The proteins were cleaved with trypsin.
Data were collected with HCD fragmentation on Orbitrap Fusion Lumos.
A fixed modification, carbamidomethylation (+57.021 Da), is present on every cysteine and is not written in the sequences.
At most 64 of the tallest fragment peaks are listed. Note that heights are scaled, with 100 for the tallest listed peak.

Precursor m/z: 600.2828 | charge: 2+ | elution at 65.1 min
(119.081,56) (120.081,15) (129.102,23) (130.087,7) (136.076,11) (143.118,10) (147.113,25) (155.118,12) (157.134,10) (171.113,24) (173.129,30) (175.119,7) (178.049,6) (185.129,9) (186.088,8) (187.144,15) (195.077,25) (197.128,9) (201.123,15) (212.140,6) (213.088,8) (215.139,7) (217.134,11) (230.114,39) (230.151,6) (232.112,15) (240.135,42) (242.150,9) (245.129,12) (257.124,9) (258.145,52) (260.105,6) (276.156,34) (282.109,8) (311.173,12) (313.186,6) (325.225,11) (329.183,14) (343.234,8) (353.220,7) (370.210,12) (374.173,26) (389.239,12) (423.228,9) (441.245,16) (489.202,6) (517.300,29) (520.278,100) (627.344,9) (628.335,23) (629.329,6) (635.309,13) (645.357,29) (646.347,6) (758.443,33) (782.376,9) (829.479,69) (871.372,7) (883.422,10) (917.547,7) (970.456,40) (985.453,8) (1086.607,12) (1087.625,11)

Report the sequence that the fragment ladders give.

From precursor m/z 600.2828 and charge 2+, the neutral mass comes to 1198.551 Da.

From a start of water plus a proton (19.018), the y ions read from the C-terminal end:
y1 147.113: +128.095 = K
y2 276.156: +129.043 = E
y3 423.228: +147.072 = F
y4 520.278: +97.050 = P
y5 635.309: +115.031 = D
y6 782.376: +147.067 = F
y7 883.422: +101.046 = T
y8 970.456: +87.034 = S
Subtracting the last y ion from MH+: 229.10 = a gap, perhaps Q + T

Result: {229.10}STFDPFEK, incomplete where a mass is shown.

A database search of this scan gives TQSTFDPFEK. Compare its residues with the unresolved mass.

Gap 229.10 -> TQ (229.106)
Whole peptide: calculated 1198.551 Da, measured 1198.551.

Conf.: high
Matched peaks: imm F at 120.081; y1-H2O at 129.102; y1-NH3 at 130.087; y1 at 147.113; b2-NH3 at 213.088; b2 at 230.114; y2-H2O at 258.145; y2 at 276.156; PFE internal at 374.173; y3 at 423.228; DPFE internal at 489.202; y4 at 520.278; y5 at 635.309; y6 at 782.376; y7 at 883.422; y8 at 970.456